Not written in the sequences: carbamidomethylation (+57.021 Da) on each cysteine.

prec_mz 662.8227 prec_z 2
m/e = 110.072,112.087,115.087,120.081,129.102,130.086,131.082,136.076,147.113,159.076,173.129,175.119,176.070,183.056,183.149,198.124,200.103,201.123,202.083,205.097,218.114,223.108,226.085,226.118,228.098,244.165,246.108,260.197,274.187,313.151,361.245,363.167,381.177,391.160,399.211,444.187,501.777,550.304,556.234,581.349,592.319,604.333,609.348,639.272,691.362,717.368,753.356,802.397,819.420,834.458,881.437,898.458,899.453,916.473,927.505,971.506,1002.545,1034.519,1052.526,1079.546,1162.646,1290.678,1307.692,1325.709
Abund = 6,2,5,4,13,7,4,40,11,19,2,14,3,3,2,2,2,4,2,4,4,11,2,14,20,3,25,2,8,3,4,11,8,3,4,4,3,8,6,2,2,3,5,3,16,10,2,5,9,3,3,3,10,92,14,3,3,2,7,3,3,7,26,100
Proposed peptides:
1. TGSYPQSNETLK (prob. 99%)
Modifications: none; Calculated monoisotopic mass: 1323.6307 Da; Precursor error: +0.1 ppm; Share of listed intensity explained: 51%; Bonds covered: 9 of 11; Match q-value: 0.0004; From protein: Speckle targeted PIP5K1A-regulated poly(A) polymerase isoform X1 (LOC118267519, A0A9R0DN65); Protein positions: 744-755; Peptide ends: one end was not made by the enzyme; Order not fixed by the main ion series: T1-G2, N8-E9
Ions assigned: {"916.473": "y8", "136.076": "imm. Y", "246.108": "b3", "228.098": "b3-H2O", "159.076": "b2", "691.362": "y6", "226.118": "internal-PQ", "129.102": "y1-H2O", "147.113": "y1", "899.453": "y8-NH3", "819.420": "y7", "130.086": "y1-NH3", "556.234": "internal-PQSNE", "802.397": "y7-NH3", "131.082": "a2", "218.114": "a3", "361.245": "y3", "391.160": "b4-H2O", "313.151": "internal-PQS", "604.333": "y5", "898.458": "y8-H2O", "1079.546": "y9", "198.124": "internal-PQ-CO", "260.197": "y2", "202.083": "internal-SN"}

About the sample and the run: Species listed for the study: Spodoptera frugiperda and Trichoplusia ni. Experimental condition: strain: Sf21; material: cells; extract: tryptic peptides, high pH reversed-phase prefractionated; method: MaxQuant Andromeda peak list, HCD FTMS. Cleavage enzyme: trypsin. These are deconvoluted peaks, so an ion of higher charge, the precursor included, can appear at its 1+ m/z.